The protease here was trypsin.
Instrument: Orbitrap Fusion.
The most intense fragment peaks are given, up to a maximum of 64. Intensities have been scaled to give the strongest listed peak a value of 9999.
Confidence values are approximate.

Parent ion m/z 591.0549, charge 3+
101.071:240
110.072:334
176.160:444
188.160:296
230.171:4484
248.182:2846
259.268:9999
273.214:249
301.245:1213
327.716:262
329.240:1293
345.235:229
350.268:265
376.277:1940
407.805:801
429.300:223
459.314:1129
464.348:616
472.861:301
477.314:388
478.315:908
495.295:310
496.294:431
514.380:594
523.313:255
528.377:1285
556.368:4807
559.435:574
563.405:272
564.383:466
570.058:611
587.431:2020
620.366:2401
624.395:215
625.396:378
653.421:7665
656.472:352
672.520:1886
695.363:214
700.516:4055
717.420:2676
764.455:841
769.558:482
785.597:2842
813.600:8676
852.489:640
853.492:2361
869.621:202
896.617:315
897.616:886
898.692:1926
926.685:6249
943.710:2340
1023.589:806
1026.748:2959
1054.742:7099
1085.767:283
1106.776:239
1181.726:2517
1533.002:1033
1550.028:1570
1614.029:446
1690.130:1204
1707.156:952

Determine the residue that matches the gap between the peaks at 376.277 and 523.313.
Taking the difference yields 147.036, in agreement with methionine (M) with oxidation, residue mass 147.035.

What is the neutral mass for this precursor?
Neutral mass: 1770.143 Da; formula: (m/z − 1.00728) × 3.

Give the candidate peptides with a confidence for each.
[TMT6plex]-K[TMT6plex]LLLQPPM[Oxidation]K[TMT6plex] - very high

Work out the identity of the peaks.
m/z 101.071: Imm-Q
m/z 230.171: intact tag
m/z 376.277: y(1)
m/z 459.314: y(2)-CH4SO
m/z 523.313: y(2)
m/z 556.368: y(3)-CH4SO
m/z 559.435: a(1)
m/z 587.431: b(1)
m/z 620.366: y(3)
m/z 653.421: y(4)-CH4SO
m/z 672.520: a(2)
m/z 700.516: b(2)
m/z 717.420: y(4)
m/z 813.600: b(3)
m/z 898.692: a(4)
m/z 926.685: b(4)
m/z 1026.748: a(5)
m/z 1054.742: b(5)

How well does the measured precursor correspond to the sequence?
The calculated m/z comes out at 591.0543, for an error of +1.1 ppm.

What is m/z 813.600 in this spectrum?
m/z 813.600 represents b(3), namely the first 3 residues (KLL), charge 1+.

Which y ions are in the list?
y1, y2, y3 and y4.